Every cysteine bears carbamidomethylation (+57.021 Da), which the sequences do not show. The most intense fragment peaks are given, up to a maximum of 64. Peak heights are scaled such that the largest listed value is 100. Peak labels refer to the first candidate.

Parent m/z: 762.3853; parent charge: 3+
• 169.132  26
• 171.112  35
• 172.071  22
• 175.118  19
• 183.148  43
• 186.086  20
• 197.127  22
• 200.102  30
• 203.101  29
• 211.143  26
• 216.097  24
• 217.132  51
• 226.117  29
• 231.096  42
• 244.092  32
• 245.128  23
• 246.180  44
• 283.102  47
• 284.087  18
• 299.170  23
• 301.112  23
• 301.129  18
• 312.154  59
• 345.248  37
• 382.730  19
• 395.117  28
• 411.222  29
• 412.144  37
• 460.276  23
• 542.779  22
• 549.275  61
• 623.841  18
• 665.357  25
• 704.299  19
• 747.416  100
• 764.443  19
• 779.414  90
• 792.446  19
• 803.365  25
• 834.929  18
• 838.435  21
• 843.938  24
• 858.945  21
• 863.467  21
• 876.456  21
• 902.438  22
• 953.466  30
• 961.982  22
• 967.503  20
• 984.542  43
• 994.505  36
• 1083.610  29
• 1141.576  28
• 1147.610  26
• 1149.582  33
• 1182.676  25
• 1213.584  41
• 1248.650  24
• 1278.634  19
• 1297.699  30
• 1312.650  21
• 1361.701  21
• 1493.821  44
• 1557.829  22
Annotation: y2 +VK at 246.18, y3 +V at 345.25, y4 +D at 460.28, y10 at 1147.61, y11++ +V at 623.84, y12 +D at 1361.70, y14 +PV at 1557.83, y14++ at 779.41, y15++ +E at 843.94, b2 +VA at 171.11, b3 +Q at 299.17, y9-CH4SO at 984.54, y10-CH4SO at 1083.61, y11-CH4SO at 1182.68, y12-CH4SO at 1297.70, y14-CH4SO at 1493.82, y14-CH4SO++ at 747.42, y15-H2O++ at 834.93
Suggested sequence: VAQGNEEPVDVVGM[Oxidation]RLDDVVK
Estimated probability: 90%
Calculated mass: 2284.1369 Da; Share of listed intensity explained: 34%; Bond coverage: 10 of 20; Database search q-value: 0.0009; Order not fixed by the main ion series: V1-A2, G4-E6, P8-V9, V12-D17, V20-K21

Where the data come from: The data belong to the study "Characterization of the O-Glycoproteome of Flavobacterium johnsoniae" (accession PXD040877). The sample originates from Flavobacterium johnsoniae UW101. Sample conditions: strain: UW101; material: soluble fraction; extract: SDS-PAGE gel bands, trypsin digest. Protein digestion was performed with trypsin. Instrument for these spectra: Orbitrap Fusion Lumos.